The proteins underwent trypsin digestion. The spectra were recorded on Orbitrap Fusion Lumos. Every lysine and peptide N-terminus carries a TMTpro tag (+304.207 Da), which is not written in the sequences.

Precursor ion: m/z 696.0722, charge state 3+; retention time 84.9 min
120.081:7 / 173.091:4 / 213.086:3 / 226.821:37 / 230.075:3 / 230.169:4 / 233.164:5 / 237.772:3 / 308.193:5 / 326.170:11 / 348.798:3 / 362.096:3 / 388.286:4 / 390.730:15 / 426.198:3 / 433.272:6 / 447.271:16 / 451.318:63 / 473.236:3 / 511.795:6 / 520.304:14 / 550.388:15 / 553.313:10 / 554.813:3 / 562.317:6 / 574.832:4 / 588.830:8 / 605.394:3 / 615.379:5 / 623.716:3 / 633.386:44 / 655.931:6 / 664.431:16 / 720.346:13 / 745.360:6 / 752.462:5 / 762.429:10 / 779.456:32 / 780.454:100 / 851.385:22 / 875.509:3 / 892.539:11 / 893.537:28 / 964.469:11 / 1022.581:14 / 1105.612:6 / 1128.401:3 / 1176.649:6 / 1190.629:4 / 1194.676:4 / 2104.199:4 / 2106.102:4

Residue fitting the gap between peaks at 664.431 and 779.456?
The peaks are 115.025 apart, matching aspartate (D) with residue mass 115.027.

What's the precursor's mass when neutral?
2085.195 Da, i.e. (m/z − 1.00728) × 3.

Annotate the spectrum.
120.08	imm F
173.09	int(TA)
230.08	int(DN)
433.27	b1
451.32	y1
520.30	b2
550.39	y2
605.39	a3
615.38	b3-H2O
633.39	b3
664.43	y3
752.46	a4
762.43	y4-NH3
779.46	y4
780.45	b4
875.51	y5-NH3
892.54	y5
893.54	b5
1022.58	b6
1105.61	b7-H2O
1176.65	b8-H2O

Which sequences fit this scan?
QSLFIETAIDNVK - 0.99

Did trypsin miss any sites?
None were missed.

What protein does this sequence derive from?
Cation efflux system protein, AcrB/AcrD/AcrF family protein (Bd2226, Q6ML00), residues 295 to 307.